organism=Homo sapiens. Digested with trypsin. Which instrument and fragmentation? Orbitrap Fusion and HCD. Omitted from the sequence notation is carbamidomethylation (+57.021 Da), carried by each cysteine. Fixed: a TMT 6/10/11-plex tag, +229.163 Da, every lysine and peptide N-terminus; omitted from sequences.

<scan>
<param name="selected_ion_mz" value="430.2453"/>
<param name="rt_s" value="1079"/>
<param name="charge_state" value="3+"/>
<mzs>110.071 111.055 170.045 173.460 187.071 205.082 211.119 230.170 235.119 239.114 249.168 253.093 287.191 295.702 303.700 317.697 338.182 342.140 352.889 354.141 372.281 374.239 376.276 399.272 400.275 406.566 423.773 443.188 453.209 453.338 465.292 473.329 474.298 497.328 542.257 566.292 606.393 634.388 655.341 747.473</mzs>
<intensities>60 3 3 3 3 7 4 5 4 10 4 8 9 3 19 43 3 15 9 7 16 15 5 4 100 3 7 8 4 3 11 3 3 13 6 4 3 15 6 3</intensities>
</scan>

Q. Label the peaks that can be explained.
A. y2 at 205.082; y3 at 342.140; y4 at 443.188; y5 at 542.257; y6 at 655.341; b1 at 287.191; b2 at 400.275; b3 at 497.328; b4 at 634.388; b4++ at 317.697; b5 at 747.473; b5++ at 374.239; b6++ at 423.773; b7++ at 474.298; y2-H2O at 187.071; b7-H2O++ at 465.292; a2 at 372.281; a4 at 606.393; int. TH-CO at 211.119; int. PH at 235.119; int. TH at 239.114; int. HD at 253.093; int. VTH at 338.182; int. THD at 354.141; int. VTHD at 453.209; H immonium at 110.071; cleaved tag at 230.170

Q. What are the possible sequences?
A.
* GIPHLVTHDA | 99%

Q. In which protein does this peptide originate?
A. Small ribosomal subunit protein eS4, X isoform (RPS4X, P62701), residues 135 to 144 (not unique: other genes encoding it, 2).

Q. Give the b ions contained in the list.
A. b1, b2, b3, b4, b5, b6 and b7.